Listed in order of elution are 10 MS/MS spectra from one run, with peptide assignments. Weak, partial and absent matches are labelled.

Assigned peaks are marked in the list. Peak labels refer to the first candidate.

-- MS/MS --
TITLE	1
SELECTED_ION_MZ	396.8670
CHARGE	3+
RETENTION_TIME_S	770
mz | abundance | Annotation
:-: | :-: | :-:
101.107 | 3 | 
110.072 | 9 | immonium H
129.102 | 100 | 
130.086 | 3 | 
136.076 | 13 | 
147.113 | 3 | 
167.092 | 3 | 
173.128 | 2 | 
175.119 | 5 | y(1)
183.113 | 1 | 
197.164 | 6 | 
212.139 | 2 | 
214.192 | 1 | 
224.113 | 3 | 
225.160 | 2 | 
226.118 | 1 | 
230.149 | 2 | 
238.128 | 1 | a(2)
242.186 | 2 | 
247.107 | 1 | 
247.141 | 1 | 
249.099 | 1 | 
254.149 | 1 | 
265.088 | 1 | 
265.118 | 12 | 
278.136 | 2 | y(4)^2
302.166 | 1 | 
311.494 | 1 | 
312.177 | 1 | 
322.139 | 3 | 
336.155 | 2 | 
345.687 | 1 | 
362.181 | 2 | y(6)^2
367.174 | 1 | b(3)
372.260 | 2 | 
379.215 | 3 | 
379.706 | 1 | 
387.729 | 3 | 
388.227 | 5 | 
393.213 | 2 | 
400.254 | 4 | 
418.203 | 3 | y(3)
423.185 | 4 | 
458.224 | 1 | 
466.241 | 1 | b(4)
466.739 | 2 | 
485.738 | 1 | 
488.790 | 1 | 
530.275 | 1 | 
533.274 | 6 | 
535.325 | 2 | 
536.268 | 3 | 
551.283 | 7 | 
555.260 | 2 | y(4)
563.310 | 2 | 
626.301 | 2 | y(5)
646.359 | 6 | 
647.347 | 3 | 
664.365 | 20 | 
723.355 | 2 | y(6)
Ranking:
1. AH[+57.0215]TVPAHQDR (25%)
2. [+57.0215]-AHTVPAHQDR (10%)
3. none of these (65%)
Observed mass: 1187.579 Da

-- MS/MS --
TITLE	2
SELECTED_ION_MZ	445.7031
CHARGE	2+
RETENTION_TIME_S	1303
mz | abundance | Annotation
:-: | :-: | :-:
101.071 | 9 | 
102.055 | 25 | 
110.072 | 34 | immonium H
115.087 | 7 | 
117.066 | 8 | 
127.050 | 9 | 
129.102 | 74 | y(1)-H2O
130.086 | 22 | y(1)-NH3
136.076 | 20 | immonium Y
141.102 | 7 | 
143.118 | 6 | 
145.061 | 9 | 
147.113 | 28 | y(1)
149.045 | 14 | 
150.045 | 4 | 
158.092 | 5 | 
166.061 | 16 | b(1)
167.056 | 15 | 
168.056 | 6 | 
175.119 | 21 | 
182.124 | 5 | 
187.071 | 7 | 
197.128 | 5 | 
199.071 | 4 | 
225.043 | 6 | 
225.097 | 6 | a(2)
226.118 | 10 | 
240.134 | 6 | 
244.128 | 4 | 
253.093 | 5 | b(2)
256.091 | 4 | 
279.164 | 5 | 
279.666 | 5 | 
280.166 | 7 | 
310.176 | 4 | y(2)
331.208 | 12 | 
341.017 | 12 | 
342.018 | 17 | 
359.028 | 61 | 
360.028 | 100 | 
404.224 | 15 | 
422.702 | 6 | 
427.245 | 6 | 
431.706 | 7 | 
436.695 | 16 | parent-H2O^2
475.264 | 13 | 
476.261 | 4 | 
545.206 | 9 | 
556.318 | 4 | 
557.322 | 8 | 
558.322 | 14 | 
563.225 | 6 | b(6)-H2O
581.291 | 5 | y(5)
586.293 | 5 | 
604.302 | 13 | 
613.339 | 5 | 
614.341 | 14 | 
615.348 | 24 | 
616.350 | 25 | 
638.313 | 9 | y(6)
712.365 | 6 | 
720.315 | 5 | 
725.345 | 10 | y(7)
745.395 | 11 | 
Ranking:
1. [+27.9949]-HSGPSSYK (85%)
2. none of these (15%)
Formula: C38H55N11O14
Protein's organism: Mus musculus
Observed mass: 889.392 Da

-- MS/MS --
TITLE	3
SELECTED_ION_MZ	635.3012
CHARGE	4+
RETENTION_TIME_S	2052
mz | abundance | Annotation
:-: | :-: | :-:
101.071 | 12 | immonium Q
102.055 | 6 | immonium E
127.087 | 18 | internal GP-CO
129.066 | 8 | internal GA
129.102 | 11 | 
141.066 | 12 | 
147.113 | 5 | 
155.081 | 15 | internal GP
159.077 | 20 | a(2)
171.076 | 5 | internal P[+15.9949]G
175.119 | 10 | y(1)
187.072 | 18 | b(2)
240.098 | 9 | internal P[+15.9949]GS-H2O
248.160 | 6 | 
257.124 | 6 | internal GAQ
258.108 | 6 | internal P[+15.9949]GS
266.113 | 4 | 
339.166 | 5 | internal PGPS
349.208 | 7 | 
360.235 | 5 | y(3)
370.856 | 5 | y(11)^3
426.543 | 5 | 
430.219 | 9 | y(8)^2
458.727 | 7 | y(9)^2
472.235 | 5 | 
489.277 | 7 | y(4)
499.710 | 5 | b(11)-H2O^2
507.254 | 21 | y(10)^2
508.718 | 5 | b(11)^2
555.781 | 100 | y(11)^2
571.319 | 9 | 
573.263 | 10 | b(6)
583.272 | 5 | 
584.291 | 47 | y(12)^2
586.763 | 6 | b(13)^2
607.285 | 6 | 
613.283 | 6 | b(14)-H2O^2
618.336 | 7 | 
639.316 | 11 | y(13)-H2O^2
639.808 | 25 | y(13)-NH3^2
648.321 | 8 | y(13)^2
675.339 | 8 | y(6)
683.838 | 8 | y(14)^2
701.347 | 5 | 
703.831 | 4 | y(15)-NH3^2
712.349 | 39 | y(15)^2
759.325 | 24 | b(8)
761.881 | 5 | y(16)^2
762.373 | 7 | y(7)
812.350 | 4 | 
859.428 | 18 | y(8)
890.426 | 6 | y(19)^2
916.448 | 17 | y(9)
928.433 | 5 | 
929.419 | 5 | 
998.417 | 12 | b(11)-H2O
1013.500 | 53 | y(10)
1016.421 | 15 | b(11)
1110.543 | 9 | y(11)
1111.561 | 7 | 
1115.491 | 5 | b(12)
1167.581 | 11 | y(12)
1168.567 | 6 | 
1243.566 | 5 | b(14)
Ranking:
1. GESGNKGEP[+15.9949]GSVGAQGPPGPSGEEGKR (70%)
2. none of these (30%)
Observed mass: 2537.176 Da

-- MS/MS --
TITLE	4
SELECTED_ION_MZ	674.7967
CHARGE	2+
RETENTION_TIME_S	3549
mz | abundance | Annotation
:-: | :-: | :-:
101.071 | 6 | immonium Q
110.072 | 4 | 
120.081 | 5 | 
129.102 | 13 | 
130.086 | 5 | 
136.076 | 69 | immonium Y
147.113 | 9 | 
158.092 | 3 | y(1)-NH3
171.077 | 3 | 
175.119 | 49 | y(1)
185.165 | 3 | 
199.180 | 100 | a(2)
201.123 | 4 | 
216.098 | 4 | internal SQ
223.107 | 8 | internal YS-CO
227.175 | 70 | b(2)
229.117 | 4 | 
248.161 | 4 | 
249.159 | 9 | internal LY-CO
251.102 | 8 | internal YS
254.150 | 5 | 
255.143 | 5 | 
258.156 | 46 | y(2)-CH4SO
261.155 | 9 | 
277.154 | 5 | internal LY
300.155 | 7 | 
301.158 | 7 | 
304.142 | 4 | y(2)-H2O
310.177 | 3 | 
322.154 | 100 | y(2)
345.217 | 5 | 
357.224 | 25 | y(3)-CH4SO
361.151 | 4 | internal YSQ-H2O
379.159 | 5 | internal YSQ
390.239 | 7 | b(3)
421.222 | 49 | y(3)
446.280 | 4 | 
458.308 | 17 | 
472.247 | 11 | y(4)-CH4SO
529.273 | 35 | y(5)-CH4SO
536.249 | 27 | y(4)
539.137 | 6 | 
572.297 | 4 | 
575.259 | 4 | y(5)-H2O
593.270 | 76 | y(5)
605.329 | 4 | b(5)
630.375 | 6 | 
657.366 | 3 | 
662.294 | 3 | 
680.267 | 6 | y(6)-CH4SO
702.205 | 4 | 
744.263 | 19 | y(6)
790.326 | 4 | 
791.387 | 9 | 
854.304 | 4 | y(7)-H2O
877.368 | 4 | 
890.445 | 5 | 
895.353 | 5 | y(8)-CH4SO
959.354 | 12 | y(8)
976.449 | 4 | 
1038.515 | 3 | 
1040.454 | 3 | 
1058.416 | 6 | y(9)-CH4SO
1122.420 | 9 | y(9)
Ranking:
1. ILYSQC[+47.9847]GDVM[+15.9949]R (90%)
Formula: C54H89N15O21S2
Protein's organism: Mus musculus
Observed mass: 1347.579 Da

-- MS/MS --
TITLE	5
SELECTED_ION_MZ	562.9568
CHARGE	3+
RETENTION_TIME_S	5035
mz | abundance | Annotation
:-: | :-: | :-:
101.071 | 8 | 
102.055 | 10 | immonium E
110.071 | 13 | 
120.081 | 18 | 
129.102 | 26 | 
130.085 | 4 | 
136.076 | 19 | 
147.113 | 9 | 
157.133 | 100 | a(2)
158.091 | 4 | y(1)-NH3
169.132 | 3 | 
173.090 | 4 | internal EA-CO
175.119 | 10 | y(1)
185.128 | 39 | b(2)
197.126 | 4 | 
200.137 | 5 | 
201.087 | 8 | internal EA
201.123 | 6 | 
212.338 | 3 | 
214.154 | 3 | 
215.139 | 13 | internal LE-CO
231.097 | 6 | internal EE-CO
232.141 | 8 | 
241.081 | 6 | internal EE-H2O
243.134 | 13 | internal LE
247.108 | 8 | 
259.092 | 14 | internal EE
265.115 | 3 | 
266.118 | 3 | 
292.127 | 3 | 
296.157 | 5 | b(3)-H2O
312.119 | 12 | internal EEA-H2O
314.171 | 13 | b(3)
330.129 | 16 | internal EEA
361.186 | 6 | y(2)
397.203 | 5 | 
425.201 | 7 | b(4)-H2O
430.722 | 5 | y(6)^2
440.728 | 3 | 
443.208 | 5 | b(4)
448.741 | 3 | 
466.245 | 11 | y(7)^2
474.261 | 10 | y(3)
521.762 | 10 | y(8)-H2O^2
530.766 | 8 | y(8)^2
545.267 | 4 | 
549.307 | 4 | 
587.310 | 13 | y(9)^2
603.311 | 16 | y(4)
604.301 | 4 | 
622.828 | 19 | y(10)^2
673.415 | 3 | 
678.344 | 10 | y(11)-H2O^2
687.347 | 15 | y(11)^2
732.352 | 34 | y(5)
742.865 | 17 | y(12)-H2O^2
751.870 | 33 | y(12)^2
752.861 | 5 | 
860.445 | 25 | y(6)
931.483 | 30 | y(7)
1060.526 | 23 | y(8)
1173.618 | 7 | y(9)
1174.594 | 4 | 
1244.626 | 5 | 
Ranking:
1. ALEEALEAKEELE[+57.0215]R (75%)
2. none of these (25%)
Observed mass: 1685.849 Da

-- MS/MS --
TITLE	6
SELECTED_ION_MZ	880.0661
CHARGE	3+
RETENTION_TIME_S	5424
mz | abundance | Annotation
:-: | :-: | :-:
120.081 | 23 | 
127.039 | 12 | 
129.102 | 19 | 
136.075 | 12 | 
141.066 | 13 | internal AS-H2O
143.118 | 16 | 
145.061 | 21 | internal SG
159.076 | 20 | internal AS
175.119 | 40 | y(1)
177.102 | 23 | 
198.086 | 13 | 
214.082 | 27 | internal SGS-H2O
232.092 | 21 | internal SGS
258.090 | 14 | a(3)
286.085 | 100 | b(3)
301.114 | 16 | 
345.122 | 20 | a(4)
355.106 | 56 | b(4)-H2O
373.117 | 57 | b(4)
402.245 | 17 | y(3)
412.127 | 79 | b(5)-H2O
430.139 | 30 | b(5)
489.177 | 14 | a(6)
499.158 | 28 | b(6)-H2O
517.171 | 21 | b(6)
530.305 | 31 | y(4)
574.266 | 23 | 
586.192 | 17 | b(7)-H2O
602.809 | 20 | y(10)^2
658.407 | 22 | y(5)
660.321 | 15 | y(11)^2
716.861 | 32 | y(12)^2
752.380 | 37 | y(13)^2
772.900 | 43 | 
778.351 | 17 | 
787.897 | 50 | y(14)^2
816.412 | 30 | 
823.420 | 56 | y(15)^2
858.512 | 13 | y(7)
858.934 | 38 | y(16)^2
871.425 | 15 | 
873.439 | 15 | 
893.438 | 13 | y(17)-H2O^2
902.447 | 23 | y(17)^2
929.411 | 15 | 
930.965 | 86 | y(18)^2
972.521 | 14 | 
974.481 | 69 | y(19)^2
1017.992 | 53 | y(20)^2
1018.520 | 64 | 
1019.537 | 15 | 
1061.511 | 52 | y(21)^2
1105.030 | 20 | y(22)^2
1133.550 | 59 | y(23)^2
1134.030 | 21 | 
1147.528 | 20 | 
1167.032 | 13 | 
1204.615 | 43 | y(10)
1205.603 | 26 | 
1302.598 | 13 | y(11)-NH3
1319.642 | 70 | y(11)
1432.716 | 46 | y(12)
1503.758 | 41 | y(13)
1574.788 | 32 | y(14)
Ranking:
1. C[+39.9949]AASGSSSSGSAAAALDADC[+57.0215]SLKQNLR (70%)
2. none of these (30%)
Observed mass: 2637.176 Da

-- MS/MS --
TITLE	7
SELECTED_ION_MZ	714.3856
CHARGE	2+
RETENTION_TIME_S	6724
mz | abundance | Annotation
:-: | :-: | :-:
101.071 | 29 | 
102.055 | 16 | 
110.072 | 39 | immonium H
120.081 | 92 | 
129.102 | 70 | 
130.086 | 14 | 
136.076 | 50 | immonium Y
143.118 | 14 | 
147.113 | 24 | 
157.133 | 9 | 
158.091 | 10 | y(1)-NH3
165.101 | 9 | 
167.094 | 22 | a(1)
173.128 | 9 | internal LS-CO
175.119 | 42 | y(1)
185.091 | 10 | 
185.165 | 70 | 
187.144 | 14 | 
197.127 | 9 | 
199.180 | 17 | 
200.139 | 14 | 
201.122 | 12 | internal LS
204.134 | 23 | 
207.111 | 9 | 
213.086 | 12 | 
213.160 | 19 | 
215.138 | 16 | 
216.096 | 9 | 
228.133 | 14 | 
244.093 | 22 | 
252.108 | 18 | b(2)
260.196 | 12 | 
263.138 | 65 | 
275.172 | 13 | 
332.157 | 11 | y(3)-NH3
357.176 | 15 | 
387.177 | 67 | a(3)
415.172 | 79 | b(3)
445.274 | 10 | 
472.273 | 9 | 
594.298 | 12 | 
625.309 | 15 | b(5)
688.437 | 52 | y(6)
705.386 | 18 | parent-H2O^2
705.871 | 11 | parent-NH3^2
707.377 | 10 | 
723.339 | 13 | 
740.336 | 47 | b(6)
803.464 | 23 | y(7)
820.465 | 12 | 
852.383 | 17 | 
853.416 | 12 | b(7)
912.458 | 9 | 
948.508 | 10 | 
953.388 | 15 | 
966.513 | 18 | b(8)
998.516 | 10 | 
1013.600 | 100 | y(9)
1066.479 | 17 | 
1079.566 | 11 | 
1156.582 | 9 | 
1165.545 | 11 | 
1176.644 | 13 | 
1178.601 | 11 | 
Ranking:
1. H[+57.0215]GYPIDLLLSSR (40%)
2. [+57.0215]-HGYPIDLLLSSR (30%)
3. none of these (30%)
Observed mass: 1426.757 Da

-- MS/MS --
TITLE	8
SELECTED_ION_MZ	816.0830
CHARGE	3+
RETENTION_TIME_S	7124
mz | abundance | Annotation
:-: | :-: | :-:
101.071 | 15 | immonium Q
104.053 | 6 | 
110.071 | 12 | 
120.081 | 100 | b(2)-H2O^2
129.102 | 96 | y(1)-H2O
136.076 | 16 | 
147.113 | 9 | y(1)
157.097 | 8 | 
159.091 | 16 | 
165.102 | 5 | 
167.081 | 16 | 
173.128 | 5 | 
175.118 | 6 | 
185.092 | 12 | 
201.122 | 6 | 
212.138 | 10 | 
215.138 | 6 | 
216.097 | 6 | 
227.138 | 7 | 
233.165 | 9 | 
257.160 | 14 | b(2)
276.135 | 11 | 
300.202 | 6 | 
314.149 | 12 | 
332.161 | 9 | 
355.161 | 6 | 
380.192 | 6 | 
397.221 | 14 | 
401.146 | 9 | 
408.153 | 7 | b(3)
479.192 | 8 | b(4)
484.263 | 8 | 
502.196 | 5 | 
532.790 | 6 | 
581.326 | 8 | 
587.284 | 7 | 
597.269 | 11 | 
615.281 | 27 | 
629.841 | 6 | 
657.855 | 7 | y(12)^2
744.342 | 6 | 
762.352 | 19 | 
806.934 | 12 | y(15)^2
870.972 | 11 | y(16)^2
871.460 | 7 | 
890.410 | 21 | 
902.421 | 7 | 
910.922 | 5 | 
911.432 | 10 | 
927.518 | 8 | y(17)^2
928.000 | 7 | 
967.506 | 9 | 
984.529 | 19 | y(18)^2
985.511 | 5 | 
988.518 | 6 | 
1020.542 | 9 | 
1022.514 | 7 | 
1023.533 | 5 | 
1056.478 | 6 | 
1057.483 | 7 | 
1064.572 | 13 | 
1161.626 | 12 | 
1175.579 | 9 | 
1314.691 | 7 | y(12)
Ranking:
1. KQC[+47.9847]ANLQNAIAEAEQRGELALK (35%)
2. none of these (65%)
Observed mass: 2445.227 Da

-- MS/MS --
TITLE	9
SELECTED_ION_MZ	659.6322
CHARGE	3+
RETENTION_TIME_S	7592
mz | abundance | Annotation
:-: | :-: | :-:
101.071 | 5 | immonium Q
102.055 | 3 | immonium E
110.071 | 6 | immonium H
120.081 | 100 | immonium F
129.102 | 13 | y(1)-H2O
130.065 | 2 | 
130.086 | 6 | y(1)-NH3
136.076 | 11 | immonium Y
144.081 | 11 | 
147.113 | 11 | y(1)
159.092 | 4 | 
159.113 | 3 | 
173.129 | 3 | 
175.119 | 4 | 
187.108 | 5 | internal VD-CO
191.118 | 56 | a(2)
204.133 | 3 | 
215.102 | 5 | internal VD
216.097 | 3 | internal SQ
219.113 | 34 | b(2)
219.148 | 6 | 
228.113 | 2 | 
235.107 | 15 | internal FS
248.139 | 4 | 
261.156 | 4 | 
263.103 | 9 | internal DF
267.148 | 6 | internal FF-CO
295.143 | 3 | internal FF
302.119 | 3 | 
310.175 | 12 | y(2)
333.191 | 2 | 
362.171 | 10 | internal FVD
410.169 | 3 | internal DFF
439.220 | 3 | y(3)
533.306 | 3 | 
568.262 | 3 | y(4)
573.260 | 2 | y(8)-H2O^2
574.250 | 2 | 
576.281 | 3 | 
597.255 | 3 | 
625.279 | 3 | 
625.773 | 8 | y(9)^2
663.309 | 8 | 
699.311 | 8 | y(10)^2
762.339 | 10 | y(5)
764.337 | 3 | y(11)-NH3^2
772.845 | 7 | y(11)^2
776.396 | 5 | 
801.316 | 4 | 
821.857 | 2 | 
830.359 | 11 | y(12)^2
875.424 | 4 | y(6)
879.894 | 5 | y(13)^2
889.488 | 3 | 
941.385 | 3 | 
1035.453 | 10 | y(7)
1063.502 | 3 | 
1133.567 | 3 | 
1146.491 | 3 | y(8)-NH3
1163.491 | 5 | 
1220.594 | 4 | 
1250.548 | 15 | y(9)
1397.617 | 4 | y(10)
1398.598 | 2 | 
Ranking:
1. AFVDFFSQC[+57.0215]LH[+57.0215]EEYK (60%)
2. AFVDFFSQC[+57.0215]LHE[+57.0215]EYK (15%)
3. none of these (25%)
Observed mass: 1975.875 Da

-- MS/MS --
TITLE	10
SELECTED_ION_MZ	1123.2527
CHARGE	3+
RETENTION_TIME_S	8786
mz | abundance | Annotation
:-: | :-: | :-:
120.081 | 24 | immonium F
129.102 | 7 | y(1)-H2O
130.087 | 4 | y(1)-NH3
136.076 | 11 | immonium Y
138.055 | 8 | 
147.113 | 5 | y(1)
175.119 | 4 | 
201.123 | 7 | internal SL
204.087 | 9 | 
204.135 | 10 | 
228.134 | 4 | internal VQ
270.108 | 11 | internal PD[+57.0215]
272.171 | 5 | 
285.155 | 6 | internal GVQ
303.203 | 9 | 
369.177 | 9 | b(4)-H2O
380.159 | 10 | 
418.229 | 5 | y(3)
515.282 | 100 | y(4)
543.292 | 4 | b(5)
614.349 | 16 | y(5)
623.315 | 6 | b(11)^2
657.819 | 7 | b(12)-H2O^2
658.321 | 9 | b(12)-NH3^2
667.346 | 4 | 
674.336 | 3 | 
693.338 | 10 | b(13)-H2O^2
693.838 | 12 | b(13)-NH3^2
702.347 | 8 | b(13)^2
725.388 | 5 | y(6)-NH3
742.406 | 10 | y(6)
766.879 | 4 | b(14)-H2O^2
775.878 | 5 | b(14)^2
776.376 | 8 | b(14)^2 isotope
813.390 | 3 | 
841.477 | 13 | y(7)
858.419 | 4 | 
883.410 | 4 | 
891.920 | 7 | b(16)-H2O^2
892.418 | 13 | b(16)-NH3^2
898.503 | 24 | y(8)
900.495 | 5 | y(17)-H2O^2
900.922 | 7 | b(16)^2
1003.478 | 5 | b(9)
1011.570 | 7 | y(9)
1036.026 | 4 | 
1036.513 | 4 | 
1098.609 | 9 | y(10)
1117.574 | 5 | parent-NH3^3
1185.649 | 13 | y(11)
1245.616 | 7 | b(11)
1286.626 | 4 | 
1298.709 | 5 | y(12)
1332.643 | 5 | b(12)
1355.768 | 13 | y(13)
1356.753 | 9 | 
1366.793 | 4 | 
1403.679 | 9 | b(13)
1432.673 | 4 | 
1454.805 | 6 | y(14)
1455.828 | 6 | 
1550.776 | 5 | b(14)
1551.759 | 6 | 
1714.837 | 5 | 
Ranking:
1. ASLDRPFTDLESAFYSIVGLSSLGVQVPD[+57.0215]VK (35%)
2. ASLDRPFTDLESAFYSIVGLSSLGVQVPDVK[+57.0215] (15%)
3. none of these (50%)
Observed mass: 3366.736 Da

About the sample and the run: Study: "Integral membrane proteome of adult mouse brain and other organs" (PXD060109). Biological source: Mus musculus. Conditions of this sample: genotype: wild type; material: bladder; extract: integral membrane fraction (carbonate-extracted); time: adult. For digestion, trypsin was used.